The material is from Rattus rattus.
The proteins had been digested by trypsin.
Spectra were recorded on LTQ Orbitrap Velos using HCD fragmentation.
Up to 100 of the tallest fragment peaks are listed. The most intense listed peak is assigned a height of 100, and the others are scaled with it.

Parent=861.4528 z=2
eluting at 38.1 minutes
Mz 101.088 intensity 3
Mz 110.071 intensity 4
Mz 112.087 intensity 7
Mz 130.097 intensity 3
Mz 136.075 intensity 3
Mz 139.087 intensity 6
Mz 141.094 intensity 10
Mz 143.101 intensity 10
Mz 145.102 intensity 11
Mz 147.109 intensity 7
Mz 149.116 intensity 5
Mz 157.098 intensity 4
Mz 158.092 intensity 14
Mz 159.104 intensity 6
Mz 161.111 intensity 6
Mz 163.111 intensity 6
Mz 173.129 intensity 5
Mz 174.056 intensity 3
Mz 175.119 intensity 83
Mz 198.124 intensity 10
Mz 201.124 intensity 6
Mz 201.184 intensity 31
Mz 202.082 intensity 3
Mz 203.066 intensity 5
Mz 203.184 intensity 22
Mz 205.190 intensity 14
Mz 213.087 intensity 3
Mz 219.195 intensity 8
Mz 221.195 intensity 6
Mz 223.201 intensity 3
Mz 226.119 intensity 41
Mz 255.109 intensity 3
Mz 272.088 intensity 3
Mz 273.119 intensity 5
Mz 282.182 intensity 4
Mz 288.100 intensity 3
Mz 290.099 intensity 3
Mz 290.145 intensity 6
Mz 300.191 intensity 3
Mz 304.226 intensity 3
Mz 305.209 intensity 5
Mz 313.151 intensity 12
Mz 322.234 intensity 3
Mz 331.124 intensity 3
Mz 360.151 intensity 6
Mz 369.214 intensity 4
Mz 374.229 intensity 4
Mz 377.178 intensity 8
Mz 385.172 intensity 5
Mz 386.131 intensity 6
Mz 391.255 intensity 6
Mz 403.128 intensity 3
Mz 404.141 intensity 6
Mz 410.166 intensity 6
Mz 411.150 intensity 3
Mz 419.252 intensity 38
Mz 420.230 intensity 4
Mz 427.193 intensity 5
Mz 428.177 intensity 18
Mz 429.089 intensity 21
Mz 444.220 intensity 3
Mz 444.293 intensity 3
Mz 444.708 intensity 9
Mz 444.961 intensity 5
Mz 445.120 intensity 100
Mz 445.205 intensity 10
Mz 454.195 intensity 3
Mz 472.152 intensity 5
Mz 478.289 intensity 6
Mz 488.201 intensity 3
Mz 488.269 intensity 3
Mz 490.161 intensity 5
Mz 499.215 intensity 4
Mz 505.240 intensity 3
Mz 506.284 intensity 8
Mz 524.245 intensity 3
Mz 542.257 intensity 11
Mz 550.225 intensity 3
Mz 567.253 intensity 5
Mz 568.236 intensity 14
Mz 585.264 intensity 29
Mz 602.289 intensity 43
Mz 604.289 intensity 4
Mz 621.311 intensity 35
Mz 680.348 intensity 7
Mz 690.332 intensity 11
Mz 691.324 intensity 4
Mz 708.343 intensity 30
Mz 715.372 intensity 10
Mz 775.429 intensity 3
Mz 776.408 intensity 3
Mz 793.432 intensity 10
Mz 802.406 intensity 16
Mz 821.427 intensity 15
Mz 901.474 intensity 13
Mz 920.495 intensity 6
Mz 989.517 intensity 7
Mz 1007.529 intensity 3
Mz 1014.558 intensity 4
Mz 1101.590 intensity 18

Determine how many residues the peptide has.
Residue count: 13.

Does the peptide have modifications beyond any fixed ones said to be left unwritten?
The answer is yes: an iTRAQ 8-plex tag on the N-terminus.

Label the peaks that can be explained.
112.087 (imm(R-NH3)); 158.092 (y1-NH3); 173.129 (int SI-CO); 175.119 (y1); 198.124 (int PQ-CO); 201.124 (int SI); 203.066 (int SD); 226.119 (int PQ); 272.088 (int SDS-H2O); 273.119 (y2-NH3); 282.182 (int SIV-H2O); 290.099 (int SDS); 290.145 (y2); 300.191 (int SIV); 305.209 (tag ion); 313.151 (int PQS); 331.124 (int QSD); 360.151 (y3-NH3); 377.178 (y3); 391.255 (a1); 419.252 (b1); 428.177 (int PQSD); 478.289 (a2); 488.269 (b2-H2O); 505.240 (y4); 506.284 (b2); 585.264 (y5-NH3); 602.289 (y5); 604.289 (b3-NH3); 621.311 (b3); 680.348 (a4); 690.332 (b4-H2O); 691.324 (b4-NH3); 708.343 (b4); 715.372 (y6); 793.432 (a5); 802.406 (y7); 821.427 (b5); 901.474 (y8); 920.495 (b6); 989.517 (b7-H2O); 1007.529 (b7); 1014.558 (y9); 1101.590 (y10)

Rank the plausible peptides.
  (itraq8)-NSDSIVSLPQSDR | almost certain, 99%

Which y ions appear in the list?
y1, y2, y3, y4, y5, y6, y7, y8, y9 and y10.

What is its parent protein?
Cytoplasmic linker associated protein 1 (Clasp1, F1LNQ9, Rattus norvegicus), residues 542 to 554.